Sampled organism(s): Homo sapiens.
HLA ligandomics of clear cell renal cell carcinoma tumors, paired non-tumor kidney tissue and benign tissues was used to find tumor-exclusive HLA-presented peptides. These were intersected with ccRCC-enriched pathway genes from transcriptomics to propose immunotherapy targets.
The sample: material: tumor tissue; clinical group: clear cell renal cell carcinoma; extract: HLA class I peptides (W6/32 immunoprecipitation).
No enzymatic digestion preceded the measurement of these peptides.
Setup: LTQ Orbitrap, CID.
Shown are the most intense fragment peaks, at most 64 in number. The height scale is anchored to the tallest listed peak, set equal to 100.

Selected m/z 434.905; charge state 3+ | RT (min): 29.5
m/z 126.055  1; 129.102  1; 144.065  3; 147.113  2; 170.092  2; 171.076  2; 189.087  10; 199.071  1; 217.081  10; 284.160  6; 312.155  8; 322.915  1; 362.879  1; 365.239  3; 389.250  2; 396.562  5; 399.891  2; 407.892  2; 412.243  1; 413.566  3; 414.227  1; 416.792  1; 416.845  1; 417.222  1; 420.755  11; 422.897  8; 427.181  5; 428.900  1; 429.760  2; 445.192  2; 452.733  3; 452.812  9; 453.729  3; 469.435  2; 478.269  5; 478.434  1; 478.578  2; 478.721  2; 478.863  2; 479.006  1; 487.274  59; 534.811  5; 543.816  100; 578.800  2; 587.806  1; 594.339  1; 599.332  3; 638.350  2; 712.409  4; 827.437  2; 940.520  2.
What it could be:
1. DTIDERAINKK (almost certain, 99%)
Chemical formula: C54H95N17O20
Calculated mass: 1301.6939 Da
Intensity explained: 76%
Backbone bonds with an ion: 7 of 10
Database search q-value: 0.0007
Residues the ladder does not order: R6-I8, N9-K10
Annotated peaks:
y9^2 543.816
y8^2 487.274
y7-H2O^2 420.755
b2 217.081
a2 189.087
b3-H2O 312.155
y9-H2O^2 534.811
y8-H2O^2 478.269
y10^3 396.562
b4-H2O 427.181
y6^2 365.239
y3 389.250
y7^2 429.760
b10^2 578.800
b4 445.192
y1 147.113
p-H2O^3 428.900
y9^3 362.879
y10^2 594.339
y1-H2O 129.102
b2-H2O 199.071